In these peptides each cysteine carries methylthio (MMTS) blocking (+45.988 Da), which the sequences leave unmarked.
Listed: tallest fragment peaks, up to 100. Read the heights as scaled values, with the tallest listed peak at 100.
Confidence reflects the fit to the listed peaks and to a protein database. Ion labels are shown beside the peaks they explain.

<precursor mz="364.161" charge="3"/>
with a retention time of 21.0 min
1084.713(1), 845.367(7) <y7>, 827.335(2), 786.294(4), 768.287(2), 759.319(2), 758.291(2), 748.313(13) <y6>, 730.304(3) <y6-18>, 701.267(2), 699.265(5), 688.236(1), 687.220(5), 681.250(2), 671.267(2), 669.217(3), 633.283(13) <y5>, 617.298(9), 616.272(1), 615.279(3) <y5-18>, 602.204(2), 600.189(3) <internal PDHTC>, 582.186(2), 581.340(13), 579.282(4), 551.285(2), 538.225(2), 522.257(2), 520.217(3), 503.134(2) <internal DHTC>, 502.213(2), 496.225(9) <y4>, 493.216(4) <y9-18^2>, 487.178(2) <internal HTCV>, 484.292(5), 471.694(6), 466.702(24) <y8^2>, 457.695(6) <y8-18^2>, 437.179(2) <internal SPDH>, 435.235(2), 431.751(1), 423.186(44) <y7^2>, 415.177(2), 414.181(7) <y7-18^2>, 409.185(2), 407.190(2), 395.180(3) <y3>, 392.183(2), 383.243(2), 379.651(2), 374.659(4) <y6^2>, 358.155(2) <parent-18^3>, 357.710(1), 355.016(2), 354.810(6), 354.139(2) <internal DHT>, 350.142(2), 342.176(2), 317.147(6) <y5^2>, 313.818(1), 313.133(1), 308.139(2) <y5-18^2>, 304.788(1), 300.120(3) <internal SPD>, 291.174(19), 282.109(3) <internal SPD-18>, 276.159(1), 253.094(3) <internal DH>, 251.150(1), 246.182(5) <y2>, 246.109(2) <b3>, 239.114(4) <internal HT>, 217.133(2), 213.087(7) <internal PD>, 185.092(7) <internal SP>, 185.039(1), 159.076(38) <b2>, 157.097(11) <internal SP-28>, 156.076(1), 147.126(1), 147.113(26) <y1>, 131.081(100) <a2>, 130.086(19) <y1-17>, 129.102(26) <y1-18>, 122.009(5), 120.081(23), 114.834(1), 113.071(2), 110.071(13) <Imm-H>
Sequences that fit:
1. SASPDHTCVK (confident)
Modified residues: only the fixed ones | Intensity explained: 71% | Bond coverage: 8 of 9 | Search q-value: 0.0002

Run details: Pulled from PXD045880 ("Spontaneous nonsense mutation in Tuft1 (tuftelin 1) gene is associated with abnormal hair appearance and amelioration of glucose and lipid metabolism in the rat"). Sample organism: Rattus norvegicus. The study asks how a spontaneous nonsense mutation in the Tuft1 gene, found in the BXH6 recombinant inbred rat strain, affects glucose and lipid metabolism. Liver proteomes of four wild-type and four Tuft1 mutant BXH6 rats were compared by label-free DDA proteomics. Sample conditions: strain: BXH6 recombinant inbred; material: liver; genotype: Tuft1 nonsense mutant. The digesting enzyme was trypsin. Mass spectrometer Orbitrap Exploris 480, fragmentation HCD.